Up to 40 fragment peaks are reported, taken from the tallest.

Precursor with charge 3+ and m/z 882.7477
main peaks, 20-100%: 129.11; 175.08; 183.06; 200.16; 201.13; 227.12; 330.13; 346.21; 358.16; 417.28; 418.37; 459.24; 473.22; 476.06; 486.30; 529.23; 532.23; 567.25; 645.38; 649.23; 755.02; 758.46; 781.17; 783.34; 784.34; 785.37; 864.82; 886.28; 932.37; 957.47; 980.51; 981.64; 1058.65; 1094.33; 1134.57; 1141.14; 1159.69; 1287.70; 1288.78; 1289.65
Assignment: AQEAEPEMPPYDETTQALIDAAQK
ID confidence: confident, 99%
Could also be: n/a
Formula: C113H176N28O43S
Precursor mass error: +1.7 ppm
Share of listed intensity explained: 30%
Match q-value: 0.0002
Source protein: Glucosidase 2 subunit beta (prkcsh.S, Q6GLZ2)
Protein positions: 337-360
Measured neutral mass: 2645.221 Da
Ion assignments:
129.11: y1-H2O
183.06: b2-NH3
200.16: b2
346.21: y3
417.28: y4
529.23: b5
532.23: y5
645.38: y6
758.46: y7
886.28: b8
957.47: y9
1058.65: y10
1159.69: y11

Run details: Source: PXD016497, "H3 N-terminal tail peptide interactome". This one is from Xenopus laevis. Sample conditions: material: egg extract; extract: biotinylated H3.3 N-terminal tail peptide pull-down, streptavidin beads. Proteins were digested with trypsin. Fragmentation was carried out by HCD, with Orbitrap Fusion as the instrument. Fragment masses are of low resolution, good to about 0.5 m/z.